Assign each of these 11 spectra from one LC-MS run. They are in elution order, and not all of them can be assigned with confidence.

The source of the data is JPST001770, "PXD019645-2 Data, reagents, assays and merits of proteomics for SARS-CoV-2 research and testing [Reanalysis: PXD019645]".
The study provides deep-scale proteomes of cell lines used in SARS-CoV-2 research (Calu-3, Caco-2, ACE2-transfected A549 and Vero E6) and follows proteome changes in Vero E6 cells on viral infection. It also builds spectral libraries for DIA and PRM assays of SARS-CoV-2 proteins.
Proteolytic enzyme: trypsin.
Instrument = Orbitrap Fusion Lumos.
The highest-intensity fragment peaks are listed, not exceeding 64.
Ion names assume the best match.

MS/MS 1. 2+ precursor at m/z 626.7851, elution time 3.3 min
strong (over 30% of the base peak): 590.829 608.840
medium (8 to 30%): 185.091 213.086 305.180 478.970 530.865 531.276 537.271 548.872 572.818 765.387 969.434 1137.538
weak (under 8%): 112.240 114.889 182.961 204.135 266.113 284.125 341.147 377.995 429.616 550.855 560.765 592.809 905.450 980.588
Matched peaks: {"204.14": "y2 +GK", "305.18": "y3 +T", "531.28": "y5 +PE", "765.39": "y7 +PH", "969.43": "y9 +GM(+15.99)", "1137.54": "y11 +PA", "213.09": "b2 +DP", "284.13": "b3 +A", "341.15": "b4 +G", "905.45": "y9-CH4SO", "560.77": "y11-NH3++", "266.11": "b3-H2O", "185.09": "a2"}
Suggested sequence: DPAGM(+15.99)PHPETGK
Assignment confidence: secure
PTMs: oxidation on M5
Formula: C52H81N15O19S
Cleavages seen: 8 of 11
Neutral mass: 1251.556 Da

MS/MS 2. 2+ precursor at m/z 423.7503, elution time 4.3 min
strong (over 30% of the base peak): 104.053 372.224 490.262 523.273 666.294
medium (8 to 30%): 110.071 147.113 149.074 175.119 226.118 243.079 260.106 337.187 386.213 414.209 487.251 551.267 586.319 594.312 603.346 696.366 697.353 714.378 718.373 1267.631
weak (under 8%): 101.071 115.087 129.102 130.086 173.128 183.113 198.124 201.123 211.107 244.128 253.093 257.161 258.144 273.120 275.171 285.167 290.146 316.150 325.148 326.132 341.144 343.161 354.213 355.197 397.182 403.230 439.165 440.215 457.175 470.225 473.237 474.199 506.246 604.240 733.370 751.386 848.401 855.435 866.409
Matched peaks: none made
Suggested sequence: none found
Neutral mass: 845.486 Da

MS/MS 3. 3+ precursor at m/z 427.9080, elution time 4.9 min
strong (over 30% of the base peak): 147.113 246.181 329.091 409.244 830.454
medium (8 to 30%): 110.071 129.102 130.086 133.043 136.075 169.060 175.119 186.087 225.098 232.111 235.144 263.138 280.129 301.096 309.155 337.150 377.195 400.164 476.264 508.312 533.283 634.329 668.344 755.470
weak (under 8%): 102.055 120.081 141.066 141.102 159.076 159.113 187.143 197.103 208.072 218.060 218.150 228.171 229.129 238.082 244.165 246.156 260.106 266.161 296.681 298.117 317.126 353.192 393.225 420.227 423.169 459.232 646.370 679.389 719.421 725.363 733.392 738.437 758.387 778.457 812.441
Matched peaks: {"175.12": "y1 +R", "246.16": "y2 +A", "377.20": "y3 +M", "476.26": "y4 +V", "646.37": "y6 +GL", "830.45": "y8 +PS", "229.13": "y2-NH3", "459.23": "y4-NH3", "812.44": "y8-H2O", "159.11": "a2", "110.07": "immonium H"}
Suggested sequence: VSHKPSGLVMAR
Assignment confidence: probable
PTMs: none
Formula: C55H96N18O15S
Cleavages seen: 6 of 11
Neutral mass: 1280.702 Da
Probably co-isolated: EGC(+57.02)VYVK [z=2] - y1 147.11, y2 246.18, y3 409.24, y4 508.31, y5 668.34, y6 725.36

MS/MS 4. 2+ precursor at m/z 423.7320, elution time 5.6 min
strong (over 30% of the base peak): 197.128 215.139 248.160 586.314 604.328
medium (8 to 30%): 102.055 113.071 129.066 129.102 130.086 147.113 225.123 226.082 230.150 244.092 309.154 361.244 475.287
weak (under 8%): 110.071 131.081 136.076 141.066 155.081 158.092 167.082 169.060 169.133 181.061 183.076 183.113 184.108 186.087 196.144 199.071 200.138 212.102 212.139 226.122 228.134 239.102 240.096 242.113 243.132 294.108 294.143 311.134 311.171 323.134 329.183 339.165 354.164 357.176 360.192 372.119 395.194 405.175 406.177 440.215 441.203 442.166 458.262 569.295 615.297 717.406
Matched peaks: {"147.11": "y1 +K", "248.16": "y2 +T", "361.24": "y3 +L", "475.29": "y4 +N", "604.33": "y5 +E", "717.41": "y6 +I", "243.13": "b2 +EI", "129.10": "y1-H2O", "130.09": "y1-NH3", "230.15": "y2-H2O", "458.26": "y4-NH3", "586.31": "y5-H2O", "225.12": "b2-H2O", "354.16": "b3-H2O", "102.06": "a1", "215.14": "a2", "200.14": "int. NL-CO", "226.08": "int. EN-H2O", "228.13": "int. NL", "244.09": "int. EN", "311.17": "int. NLT-H2O", "329.18": "int. NLT", "339.17": "int. IEN-H2O", "357.18": "int. IEN"}
Suggested sequence: EIENLTK
Assignment confidence: secure
PTMs: none
Formula: C36H63N9O14
Cleavages seen: 6 of 6
Neutral mass: 845.449 Da

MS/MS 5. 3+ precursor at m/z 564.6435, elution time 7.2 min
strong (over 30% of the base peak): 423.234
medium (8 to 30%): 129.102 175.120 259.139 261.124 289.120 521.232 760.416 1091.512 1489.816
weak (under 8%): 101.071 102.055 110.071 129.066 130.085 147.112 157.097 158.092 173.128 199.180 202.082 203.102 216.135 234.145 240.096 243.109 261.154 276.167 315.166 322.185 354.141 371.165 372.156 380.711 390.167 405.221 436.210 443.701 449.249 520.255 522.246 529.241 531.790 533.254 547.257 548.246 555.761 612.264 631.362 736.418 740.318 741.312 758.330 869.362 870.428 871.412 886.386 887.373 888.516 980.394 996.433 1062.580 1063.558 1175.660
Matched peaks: {"147.11": "y1 +K", "234.15": "y2 +S", "760.42": "y7", "380.71": "y7++", "888.52": "y8 +K", "1062.58": "y10 +SS", "531.79": "y10++", "1175.66": "y11 +L", "1489.82": "y14 +SNL", "203.10": "b2 +TT", "129.10": "y1-H2O", "130.09": "y1-NH3", "216.14": "y2-H2O", "101.07": "immonium Q"}
Suggested sequence: TTSNLLSSKPSLQTSK
Assignment confidence: probable
PTMs: none
Formula: C71H126N20O27
Cleavages seen: 7 of 15
Neutral mass: 1690.909 Da

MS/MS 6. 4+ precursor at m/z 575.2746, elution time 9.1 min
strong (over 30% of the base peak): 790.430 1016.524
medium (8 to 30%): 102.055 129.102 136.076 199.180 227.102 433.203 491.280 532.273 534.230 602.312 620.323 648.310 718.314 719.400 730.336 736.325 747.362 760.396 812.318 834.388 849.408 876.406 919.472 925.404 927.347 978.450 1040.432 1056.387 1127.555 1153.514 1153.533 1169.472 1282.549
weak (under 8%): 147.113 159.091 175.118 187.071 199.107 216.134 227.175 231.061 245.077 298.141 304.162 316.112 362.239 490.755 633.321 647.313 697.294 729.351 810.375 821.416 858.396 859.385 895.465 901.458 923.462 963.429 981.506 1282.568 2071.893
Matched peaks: {"147.11": "y1 +K", "362.24": "y3 +SK", "491.28": "y4 +E", "620.32": "y5 +E", "790.43": "y7 +AV", "919.47": "y8 +E", "1016.52": "y9 +P", "2071.89": "y17", "227.18": "b2 +LL", "760.40": "b6", "923.46": "b7 +Y", "1153.51": "b9 +DD", "1282.57": "b10 +E", "129.10": "y1-H2O", "602.31": "y5-H2O", "901.46": "y8-H2O", "1127.56": "y10-H2O", "199.18": "a2", "895.47": "a7", "199.11": "int. EP-CO", "216.13": "int. SK", "227.10": "int. EP", "231.06": "int. DD", "245.08": "int. DE", "298.14": "int. PEA", "534.23": "int. DRFD", "102.06": "immonium E", "136.08": "immonium Y"}
Suggested sequence: LLDRFDYDDEPEAVEESKK
Assignment confidence: secure
PTMs: none
Formula: C100H152N24O38
Cleavages seen: 11 of 18
Neutral mass: 2297.069 Da

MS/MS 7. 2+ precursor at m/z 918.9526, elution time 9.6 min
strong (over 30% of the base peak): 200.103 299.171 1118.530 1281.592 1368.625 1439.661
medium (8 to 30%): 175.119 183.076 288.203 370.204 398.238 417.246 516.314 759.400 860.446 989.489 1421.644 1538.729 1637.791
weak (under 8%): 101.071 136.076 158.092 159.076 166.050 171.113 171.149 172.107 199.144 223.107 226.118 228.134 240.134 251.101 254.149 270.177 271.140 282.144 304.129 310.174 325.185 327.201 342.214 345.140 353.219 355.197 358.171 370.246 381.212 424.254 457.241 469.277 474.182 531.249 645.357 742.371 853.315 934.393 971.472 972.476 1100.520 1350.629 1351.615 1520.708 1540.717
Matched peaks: {"175.12": "y1 +R", "288.20": "y2 +I", "417.25": "y3 +E", "516.31": "y4 +V", "645.36": "y5 +E", "759.40": "y6 +N", "860.45": "y7 +T", "989.49": "y8 +E", "1118.53": "y9 +E", "1281.59": "y10 +Y", "1368.63": "y11 +S", "1439.66": "y12 +A", "1538.73": "y13 +V", "1637.79": "y14 +V", "200.10": "b2 +AQ", "299.17": "b3 +V", "398.24": "b4 +V", "469.28": "b5 +A", "158.09": "y1-NH3", "742.37": "y6-NH3", "971.47": "y8-H2O", "1100.52": "y9-H2O", "1421.64": "y12-H2O", "1520.71": "y13-H2O", "183.08": "b2-NH3", "282.14": "b3-NH3", "381.21": "b4-NH3", "172.11": "a2", "370.25": "a4", "159.08": "int. AS", "171.11": "int. VA", "171.15": "int. VV-CO", "199.14": "int. VV", "223.11": "int. SY-CO", "228.13": "int. QV", "251.10": "int. SY", "327.20": "int. QVV", "345.14": "int. ETN", "474.18": "int. EETN", "101.07": "immonium Q", "136.08": "immonium Y", "972.48": "y8-H2O iso1"}
Suggested sequence: AQVVASYEETNEVEIR
Assignment confidence: secure
PTMs: none
Formula: C78H125N21O30
Cleavages seen: 14 of 15
Neutral mass: 1835.891 Da

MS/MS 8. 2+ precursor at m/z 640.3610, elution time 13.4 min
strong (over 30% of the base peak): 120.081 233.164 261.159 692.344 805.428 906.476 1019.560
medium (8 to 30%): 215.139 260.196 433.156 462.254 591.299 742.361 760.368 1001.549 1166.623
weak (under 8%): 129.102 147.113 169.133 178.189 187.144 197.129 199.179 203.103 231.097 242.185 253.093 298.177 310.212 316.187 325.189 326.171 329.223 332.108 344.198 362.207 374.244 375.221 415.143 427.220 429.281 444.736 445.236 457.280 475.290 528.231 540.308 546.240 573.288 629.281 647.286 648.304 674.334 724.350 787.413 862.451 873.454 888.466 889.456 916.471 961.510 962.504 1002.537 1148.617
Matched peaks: {"147.11": "y1 +K", "260.20": "y2 +L", "375.22": "y3 +D", "462.25": "y4 +S", "591.30": "y5 +E", "692.34": "y6 +T", "805.43": "y7 +L", "906.48": "y8 +T", "1019.56": "y9 +L", "1166.62": "y10 +F", "261.16": "b2 +IF", "374.24": "b3 +L", "475.29": "b4 +T", "129.10": "y1-H2O", "242.19": "y2-H2O", "573.29": "y5-H2O", "674.33": "y6-H2O", "787.41": "y7-H2O", "888.47": "y8-H2O", "889.46": "y8-NH3", "444.74": "y8-H2O++", "1001.55": "y9-H2O", "1002.54": "y9-NH3", "1148.62": "y10-H2O", "457.28": "b4-H2O", "233.16": "a2", "187.14": "int. LT-CO", "197.13": "int. LT-H2O", "203.10": "int. TE-CO", "215.14": "int. LT", "231.10": "int. TE", "298.18": "int. TLT-H2O", "316.19": "int. TLT", "332.11": "int. ESD", "344.20": "int. FLT-H2O", "362.21": "int. FLT", "433.16": "int. TESD", "120.08": "immonium F", "445.24": "y8-H2O++ iso1"}
Suggested sequence: IFLTLTESDLK
Assignment confidence: secure
PTMs: none
Formula: C59H98N12O19
Cleavages seen: 10 of 10
Neutral mass: 1278.707 Da

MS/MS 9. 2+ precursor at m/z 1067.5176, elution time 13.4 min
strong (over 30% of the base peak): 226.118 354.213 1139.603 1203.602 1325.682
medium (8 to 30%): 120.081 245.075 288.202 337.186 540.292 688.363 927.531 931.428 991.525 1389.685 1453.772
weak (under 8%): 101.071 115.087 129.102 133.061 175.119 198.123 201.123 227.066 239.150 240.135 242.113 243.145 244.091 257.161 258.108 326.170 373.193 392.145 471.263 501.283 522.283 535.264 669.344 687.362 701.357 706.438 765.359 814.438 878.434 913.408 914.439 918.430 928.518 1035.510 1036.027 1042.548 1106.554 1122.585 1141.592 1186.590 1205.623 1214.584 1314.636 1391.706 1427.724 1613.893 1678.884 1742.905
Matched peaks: {"175.12": "y1 +R", "535.26": "y4 +M(+15.99)VN", "765.36": "y6 +TE", "878.43": "y7 +L", "991.53": "y8 +L", "1106.55": "y9 +D", "1203.60": "y10 +P", "1389.69": "y11 +W", "1742.91": "y14 +PQK", "245.08": "b2 +ED", "392.15": "b3 +F", "931.43": "b7", "471.26": "y4-CH4SO", "701.36": "y6-CH4SO", "814.44": "y7-CH4SO", "1042.55": "y9-CH4SO", "1139.60": "y10-CH4SO", "1186.59": "y10-NH3", "1325.68": "y11-CH4SO", "1453.77": "y12-CH4SO", "1678.88": "y14-CH4SO", "227.07": "b2-H2O", "913.41": "b7-H2O", "914.44": "b15-H2O++", "1035.51": "precursor-CH4SO++", "326.17": "int. PDL", "354.21": "int. PQK", "501.28": "int. FPQK", "540.29": "int. PQKW", "669.34": "int. PDLLTE", "101.07": "immonium Q", "120.08": "immonium F"}
Suggested sequence: EDFPQKWPDLLTEM(+15.99)VNR
Assignment confidence: secure
PTMs: oxidation on M14
Formula: C95H144N24O30S
Cleavages seen: 10 of 16
Neutral mass: 2133.021 Da

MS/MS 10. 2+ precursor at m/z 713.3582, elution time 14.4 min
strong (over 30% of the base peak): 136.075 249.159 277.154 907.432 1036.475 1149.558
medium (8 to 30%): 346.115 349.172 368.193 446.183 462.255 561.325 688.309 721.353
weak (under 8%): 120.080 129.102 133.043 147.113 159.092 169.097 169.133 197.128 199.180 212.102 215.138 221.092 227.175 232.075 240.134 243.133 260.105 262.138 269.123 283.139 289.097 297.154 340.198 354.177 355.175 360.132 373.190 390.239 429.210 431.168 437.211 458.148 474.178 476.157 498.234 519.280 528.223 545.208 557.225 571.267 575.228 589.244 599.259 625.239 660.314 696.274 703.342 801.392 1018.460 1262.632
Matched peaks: {"147.11": "y1 +K", "262.14": "y2 +D", "349.17": "y3 +S", "462.26": "y4 +L", "561.33": "y5 +V", "721.35": "y6 +C(+57.02)", "907.43": "y7 +W", "1036.48": "y8 +E", "1149.56": "y9 +L", "1262.63": "y10 +I", "277.15": "b2 +YI", "390.24": "b3 +L", "519.28": "b4 +E", "129.10": "y1-H2O", "703.34": "y6-H2O", "1018.46": "y8-H2O", "249.16": "a2", "199.18": "int. IL-CO", "215.14": "int. LE-CO", "227.18": "int. IL", "243.13": "int. LE", "260.11": "int. C(+57.02)V", "373.19": "int. C(+57.02)VL", "429.21": "int. LEW", "446.18": "int. WC(+57.02)V", "458.15": "int. EWC(+57.02)-H2O", "476.16": "int. EWC(+57.02)", "575.23": "int. EWC(+57.02)V", "589.24": "int. LEWC(+57.02)", "133.04": "immonium C(cam)", "136.08": "immonium Y", "159.09": "immonium W"}
Suggested sequence: YILEWC(+57.02)VLSDK
Assignment confidence: secure
PTMs: carbamidomethylation on C6
Formula: C66H100N14O19S
Cleavages seen: 10 of 10
Neutral mass: 1424.702 Da

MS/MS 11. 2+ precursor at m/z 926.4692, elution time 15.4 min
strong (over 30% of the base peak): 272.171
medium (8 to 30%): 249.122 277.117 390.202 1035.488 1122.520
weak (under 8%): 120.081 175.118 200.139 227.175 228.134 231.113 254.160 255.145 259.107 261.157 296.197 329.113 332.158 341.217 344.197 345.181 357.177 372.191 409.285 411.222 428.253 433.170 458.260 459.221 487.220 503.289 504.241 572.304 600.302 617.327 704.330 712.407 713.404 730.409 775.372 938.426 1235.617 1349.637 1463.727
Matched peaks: {"175.12": "y1 +R", "272.17": "y2 +P", "704.33": "y6", "775.37": "y7 +A", "938.43": "y8 +Y", "1035.49": "y9 +P", "1122.52": "y10 +S", "1349.64": "y12 +NI", "277.12": "b2 +EF", "390.20": "b3 +I", "503.29": "b4 +L", "617.33": "b5 +N", "730.41": "b6 +I", "254.16": "y2-H2O", "255.15": "y2-NH3", "259.11": "b2-H2O", "372.19": "b3-H2O", "600.30": "b5-NH3", "712.41": "b6-H2O", "249.12": "a2", "200.14": "int. LN-CO", "227.18": "int. IL", "228.13": "int. LN", "261.16": "int. FI", "332.16": "int. PYA", "341.22": "int. ILN", "428.25": "int. LNIS", "433.17": "int. PYGD", "120.08": "immonium F"}
Suggested sequence: EFILNISPYAPYGDPR
Assignment confidence: secure
PTMs: none
Formula: C87H126N20O25
Cleavages seen: 11 of 15
Neutral mass: 1850.924 Da